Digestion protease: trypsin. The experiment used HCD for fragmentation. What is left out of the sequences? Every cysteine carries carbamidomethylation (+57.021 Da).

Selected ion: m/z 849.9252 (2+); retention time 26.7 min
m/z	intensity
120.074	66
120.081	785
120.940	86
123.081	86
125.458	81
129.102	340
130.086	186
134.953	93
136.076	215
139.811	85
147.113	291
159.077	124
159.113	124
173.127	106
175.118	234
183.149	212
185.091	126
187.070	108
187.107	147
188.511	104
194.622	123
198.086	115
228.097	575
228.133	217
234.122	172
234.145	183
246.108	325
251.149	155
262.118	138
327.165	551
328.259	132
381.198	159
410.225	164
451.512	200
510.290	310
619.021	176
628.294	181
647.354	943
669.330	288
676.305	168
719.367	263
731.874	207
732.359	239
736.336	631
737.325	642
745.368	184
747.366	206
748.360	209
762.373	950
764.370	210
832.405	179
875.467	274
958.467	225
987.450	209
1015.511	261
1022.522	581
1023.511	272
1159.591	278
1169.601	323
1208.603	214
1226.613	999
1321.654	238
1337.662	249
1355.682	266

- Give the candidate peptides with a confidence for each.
  SASVQGFFLN[Deamidated]HYLSK
Posterior probability: 99%
Next best: none

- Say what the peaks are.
  120.081 imm(F) | 129.102 y1-H2O+ | 130.086 y1-NH3+ | 136.076 imm(Y) | 147.113 y1+ | 159.077 b2+ | 159.113 int SV-CO | 187.107 int SV | 228.097 b3-H2O+ | 228.133 int VQ | 234.145 y2+ | 246.108 b3+ | 327.165 b4-H2O+ | 510.290 y4+ | 647.354 y5+ | 669.330 y11-NH3++ | 762.373 y6+ | 875.467 y7+ | 1022.522 y8+ | 1169.601 y9+ | 1208.603 y10-H2O+ | 1226.613 y10+ | 1337.662 y11-NH3+

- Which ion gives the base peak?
  The signal at m/z 1226.613 is annotated y10+: the last 10 residues (GFFLNHYLSK), charge 1+.

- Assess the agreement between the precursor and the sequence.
  The calculated m/z comes out at 849.9279, for an error of -3.2 ppm.